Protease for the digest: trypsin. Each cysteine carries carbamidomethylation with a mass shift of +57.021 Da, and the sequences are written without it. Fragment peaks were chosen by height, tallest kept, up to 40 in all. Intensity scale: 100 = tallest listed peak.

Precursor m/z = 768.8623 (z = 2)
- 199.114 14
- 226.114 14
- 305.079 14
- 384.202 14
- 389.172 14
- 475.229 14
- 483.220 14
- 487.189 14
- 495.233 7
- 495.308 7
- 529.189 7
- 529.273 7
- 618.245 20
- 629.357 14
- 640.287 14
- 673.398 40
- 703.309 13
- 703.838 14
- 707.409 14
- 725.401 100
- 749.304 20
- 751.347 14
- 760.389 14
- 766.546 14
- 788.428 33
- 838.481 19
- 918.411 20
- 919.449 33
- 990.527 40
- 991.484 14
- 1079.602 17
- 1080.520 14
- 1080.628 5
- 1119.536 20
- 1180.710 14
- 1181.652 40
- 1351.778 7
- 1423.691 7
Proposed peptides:
1. LSGCEAMDSQALVR, probability 90%
Modified residues: only the fixed ones
Chemical formula: C61H105N19O23S2
Mass error: +1.8 ppm
Intensity explained: 34%
Bonds covered: 6 of 13
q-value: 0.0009
Neutral mass: 1535.710 Da
Residues whose order the peaks leave open: L1-G3, S9-R14
Marked peaks:
- 199.114 14 none
- 226.114 14 none
- 305.079 14 none
- 384.202 14 none
- 389.172 14 none
- 475.229 14 none
- 483.220 14 none
- 487.189 14 none
- 495.233 7 none
- 495.308 7 none
- 529.189 7 b5-H2O
- 529.273 7 none
- 618.245 20 b6
- 629.357 14 none
- 640.287 14 y11(2+)
- 673.398 40 y6
- 703.309 13 y13-H2O(2+)
- 703.838 14 none
- 707.409 14 none
- 725.401 100 none
- 749.304 20 b7
- 751.347 14 none
- 760.389 14 none
- 766.546 14 none
- 788.428 33 y7
- 838.481 19 none
- 918.411 20 none
- 919.449 33 y8
- 990.527 40 y9
- 991.484 14 none
- 1079.602 17 none
- 1080.520 14 none
- 1080.628 5 none
- 1119.536 20 y10
- 1180.710 14 none
- 1181.652 40 none
- 1351.778 7 none
- 1423.691 7 none